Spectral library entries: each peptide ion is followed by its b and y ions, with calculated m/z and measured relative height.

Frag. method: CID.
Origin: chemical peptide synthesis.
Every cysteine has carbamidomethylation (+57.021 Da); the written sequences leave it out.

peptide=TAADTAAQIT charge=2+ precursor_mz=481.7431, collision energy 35
173.092 4.8 (b2) | 233.150 29.0 (y2) | 244.129 3.2 (b3) | 359.156 9.7 (b4) | 361.208 27.4 (y3) | 432.245 29.0 (y4) | 460.204 19.4 (b5) | 503.282 6.5 (y5) | 531.241 24.2 (b6) | 602.278 29.0 (b7) |
604.330 6.5 (y6) | 719.357 4.8 (y7) | 730.337 66.1 (b8) | 790.394 6.5 (y8) | 843.421 100.0 (b9)

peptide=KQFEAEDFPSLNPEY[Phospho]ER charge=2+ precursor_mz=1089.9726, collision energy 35
404.229 1.0 (b3) | 498.227 1.0 (b8++) | 533.272 3.0 (b4) | 547.191 6.0 (y3) | 592.753 4.0 (y9++) | 604.309 5.0 (b5) | 676.234 2.0 (y4) | 733.352 10.0 (b6) | 752.359 1.0 (b13++) | 773.287 68.0 (y5) |
788.322 2.0 (y12++) | 816.881 1.0 (b14++) | 848.378 65.0 (b7) | 887.329 39.0 (y6) | 888.362 8.0 (y14++) | 938.396 2.0 (b15++) | 961.896 4.0 (y15++) | 995.447 60.0 (b8) | 1000.414 16.0 (y7) | 1002.917 3.0 (b16++) |
1025.925 30.0 (y16++) | 1179.532 6.0 (b10) | 1184.498 100.0 (y9) | 1292.616 20.0 (b11) | 1331.567 59.0 (y10) | 1406.659 44.0 (b12) | 1446.594 24.0 (y11) | 1575.636 6.0 (y12) | 1632.754 6.0 (b14) | 1646.673 13.0 (y13) |
1775.716 3.0 (y14) | 1922.784 9.0 (y15)

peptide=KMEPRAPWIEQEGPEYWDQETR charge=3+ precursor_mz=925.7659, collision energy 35
276.167 6.0 (y2) | 389.185 6.0 (b3) | 405.209 3.0 (y3) | 405.718 1.0 (b7++) | 498.758 3.0 (b8++) | 499.222 2.0 (y7++) | 533.268 33.0 (y4) | 555.300 8.0 (b9++) | 612.270 21.0 (y9++) | 619.821 11.0 (b10++) |
640.781 12.0 (y10++) | 642.339 6.0 (b5) | 648.295 30.0 (y5) | 683.850 30.0 (b11++) | 705.302 4.0 (y11++) | 713.376 10.0 (b6) | 748.372 63.0 (b12++) | 769.331 6.0 (y12++) | 776.882 44.0 (b13++) | 810.429 3.0 (b7) |
825.409 6.0 (b14++) | 833.853 5.0 (y13++) | 834.374 51.0 (y6) | 889.930 29.0 (b15++) | 971.462 28.0 (b16++) | 983.434 2.0 (y15++) | 996.508 11.0 (b8) | 997.437 48.0 (y7) | 1031.961 5.0 (y16++) | 1064.501 23.0 (b17++) |
1067.479 5.0 (y17++) | 1109.592 22.0 (b9) | 1122.015 49.0 (b18++) | 1126.480 8.0 (y8) | 1145.530 2.0 (y18++) | 1186.044 18.0 (b19++) | 1194.056 100.0 (y19++) | 1223.533 54.0 (y9) | 1238.635 23.0 (b10) | 1250.566 38.0 (b20++) |
1258.578 19.0 (y20++) | 1280.554 82.0 (y10) | 1301.089 4.0 (b21++) | 1324.098 50.0 (y21++) | 1366.694 7.0 (b11) | 1409.597 18.0 (y11) | 1495.736 11.0 (b12) | 1537.655 6.0 (y12) | 1552.758 10.0 (b13) | 1666.698 5.0 (y13)

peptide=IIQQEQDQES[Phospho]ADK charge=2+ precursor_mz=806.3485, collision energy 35
262.140 2.0 (y2) | 333.177 2.0 (y3) | 355.234 5.0 (b3) | 483.293 4.0 (b4) | 500.175 8.0 (y4) | 565.206 1.0 (y9++) | 612.335 10.0 (b5) | 629.218 5.0 (y5) | 693.264 26.0 (y11++) | 740.394 15.0 (b6) |
749.807 8.0 (y12++) | 757.276 100.0 (y6) | 855.421 6.0 (b7) | 872.303 13.0 (y7) | 983.479 16.0 (b8) | 1112.522 7.0 (b9) | 1129.405 6.0 (y9) | 1257.463 2.0 (y10) | 1350.557 1.0 (b11) | 1465.584 4.0 (b12)

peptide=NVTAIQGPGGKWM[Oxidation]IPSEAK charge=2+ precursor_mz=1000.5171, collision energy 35
386.203 8.7 (b4) | 434.225 4.3 (y4) | 499.287 21.7 (b5) | 531.277 100.0 (y5) | 610.311 8.7 (y11++) | 627.346 8.7 (b6) | 644.361 21.7 (y6) | 684.367 8.7 (b7) | 687.348 4.3 (y13++) | 751.377 8.7 (y14++) |
781.420 4.3 (b8) | 791.397 8.7 (y7) | 807.919 21.7 (y15++) | 843.438 43.5 (y16++) | 893.961 34.8 (y17++) | 895.463 13.0 (b10) | 927.464 13.0 (b18++) | 943.496 13.0 (y18++) | 977.476 26.1 (y8) | 1105.571 4.3 (y9) |
1162.593 13.0 (y10) | 1209.637 13.0 (b12) | 1316.667 43.5 (y12) | 1356.673 17.4 (b13) | 1373.688 82.6 (y13) | 1469.757 69.6 (b14) | 1501.747 13.0 (y14) | 1614.831 4.3 (y15) | 1782.884 8.7 (b17)

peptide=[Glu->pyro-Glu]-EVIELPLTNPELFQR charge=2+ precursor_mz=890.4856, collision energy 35
303.178 3.0 (y2) | 324.192 7.0 (b3) | 450.246 11.0 (y3) | 453.234 30.0 (b4) | 563.330 6.0 (y4) | 566.318 35.0 (b5) | 607.830 17.0 (y10++) | 663.371 3.0 (b6) | 664.372 26.0 (y11++) | 692.373 1.0 (y5) |
728.893 9.0 (y12++) | 776.455 9.0 (b7) | 785.435 8.0 (y13++) | 789.425 61.0 (y6) | 877.503 11.0 (b8) | 903.468 34.0 (y7) | 991.546 4.0 (b9) | 1004.516 18.0 (y8) | 1117.600 2.0 (y9) | 1214.653 100.0 (y10) |
1217.641 2.0 (b11) | 1327.737 2.0 (y11) | 1330.725 6.0 (b12) | 1477.794 5.0 (b13) | 1605.852 1.0 (b14)

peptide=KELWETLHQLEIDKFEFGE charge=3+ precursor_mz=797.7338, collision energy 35
258.145 3.0 (b2) | 352.150 13.0 (y3) | 371.229 7.0 (b3) | 436.195 1.0 (y7++) | 481.193 4.0 (y4) | 492.737 2.0 (y8++) | 519.274 16.0 (b8++) | 557.308 7.0 (b4) | 583.304 70.0 (b9++) | 613.801 1.0 (y10++) |
628.261 7.0 (y5) | 639.846 30.0 (b10++) | 677.830 7.0 (y11++) | 686.351 10.0 (b5) | 704.367 85.0 (b11++) | 746.359 28.0 (y12++) | 756.356 20.0 (y6) | 760.909 46.0 (b12++) | 787.398 4.0 (b6) | 818.422 34.0 (b13++) |
853.425 16.0 (y14++) | 871.383 34.0 (y7) | 882.470 18.0 (b14++) | 900.483 25.0 (b7) | 917.947 15.0 (y15++) | 956.004 26.0 (b15++) | 984.467 47.0 (y8) | 1010.986 37.0 (y16++) | 1020.525 100.0 (b16++) | 1037.542 46.0 (b8) |
1067.528 53.0 (y17++) | 1094.060 63.0 (b17++) | 1113.510 51.0 (y9) | 1122.570 48.0 (b18++) | 1132.050 93.0 (y18++) | 1165.600 5.0 (b9) | 1226.594 34.0 (y10) | 1278.684 3.0 (b10) | 1354.652 7.0 (y11) | 1407.727 2.0 (b11) |
1491.711 2.0 (y12) | 1520.811 1.0 (b12) | 1635.838 2.0 (b13)

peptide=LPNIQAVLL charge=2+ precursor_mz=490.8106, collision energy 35
245.186 51.0 (y2) | 325.187 1.0 (b3) | 344.254 5.0 (y3) | 415.292 13.0 (y4) | 438.271 7.0 (b4) | 543.350 7.0 (y5) | 566.330 15.0 (b5) | 637.367 7.0 (b6) | 736.435 100.0 (b7) | 849.519 85.0 (b8) |
867.530 1.0 (y8)

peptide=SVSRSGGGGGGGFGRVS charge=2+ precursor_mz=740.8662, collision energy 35
418.241 4.0 (y4) | 430.241 7.0 (b4) | 458.715 2.0 (b12++) | 517.273 4.0 (b5) | 532.249 1.0 (b13++) | 565.309 2.0 (y5) | 574.294 3.0 (b6) | 604.300 3.0 (y14++) | 622.331 5.0 (y6) | 631.316 5.0 (b7) |
638.811 100.0 (b15++) | 647.816 7.0 (y15++) | 679.352 8.0 (y7) | 688.337 31.0 (b8) | 697.350 33.0 (y16++) | 793.395 5.0 (y9) | 802.380 4.0 (b10) | 850.417 5.0 (y10) | 859.402 5.0 (b11) | 907.438 7.0 (y11) |
916.423 8.0 (b12) | 964.460 16.0 (y12) | 1051.492 28.0 (y13) | 1063.492 8.0 (b13) | 1120.513 5.0 (b14)

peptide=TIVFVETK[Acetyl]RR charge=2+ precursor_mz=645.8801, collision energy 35
215.139 34.0 (b2) | 314.207 35.0 (b3) | 331.220 3.0 (y2) | 366.212 3.0 (y5++) | 415.746 11.0 (y6++) | 461.276 19.0 (b4) | 480.774 8.0 (b8++) | 489.280 28.0 (y7++) | 501.326 5.0 (y3) | 538.814 47.0 (y8++) |
560.344 12.0 (b5) | 595.356 12.0 (y9++) | 602.373 59.0 (y4) | 689.387 8.0 (b6) | 731.416 13.0 (y5) | 790.435 2.0 (b7) | 830.484 11.0 (y6) | 960.540 100.0 (b8) | 977.553 11.0 (y7) | 1076.621 7.0 (y8) |
1116.641 63.0 (b9)